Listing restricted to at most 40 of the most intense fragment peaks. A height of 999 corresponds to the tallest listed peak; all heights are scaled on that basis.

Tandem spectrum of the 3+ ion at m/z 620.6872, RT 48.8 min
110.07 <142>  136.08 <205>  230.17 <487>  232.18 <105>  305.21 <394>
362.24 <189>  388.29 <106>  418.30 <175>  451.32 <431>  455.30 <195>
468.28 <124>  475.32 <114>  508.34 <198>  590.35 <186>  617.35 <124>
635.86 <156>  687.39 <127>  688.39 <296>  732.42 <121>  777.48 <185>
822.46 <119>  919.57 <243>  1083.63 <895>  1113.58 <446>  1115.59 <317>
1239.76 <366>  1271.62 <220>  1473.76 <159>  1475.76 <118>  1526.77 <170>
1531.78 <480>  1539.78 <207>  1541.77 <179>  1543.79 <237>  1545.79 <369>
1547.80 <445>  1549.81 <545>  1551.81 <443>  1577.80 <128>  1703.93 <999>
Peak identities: 136.08 (imm(Y)), 305.21 (cleaved tag), 362.24 (b1), 451.32 (y1), 475.32 (b2), 590.35 (b3), 635.86 (y8²⁺), 777.48 (y4)
Assignment: (tmtpro)-GIDSSYRPTQK(tmtpro)
How sure: 90%
Alternative assignments: none close
Modified residues: a TMTpro tag on the N-terminus and a TMTpro tag on K11
Chemical formula: C69[13C]14H136N18[15N]4O25
Precursor error: -0.0 ppm
Share of listed intensity explained: 17%
Bond coverage: 5 of 10
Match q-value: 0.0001
Stretches of unproven order: S4-R7, P8-Q10

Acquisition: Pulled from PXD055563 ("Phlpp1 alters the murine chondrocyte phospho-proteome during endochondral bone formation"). Source species: Mus musculus. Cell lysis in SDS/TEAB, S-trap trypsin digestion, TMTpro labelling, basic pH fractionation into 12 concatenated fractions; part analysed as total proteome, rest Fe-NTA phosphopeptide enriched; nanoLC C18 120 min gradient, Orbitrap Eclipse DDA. Experimental condition: material: chondrocytes; extract: total protein (unenriched); fraction: 07. The peptides come from proteins digested with trypsin.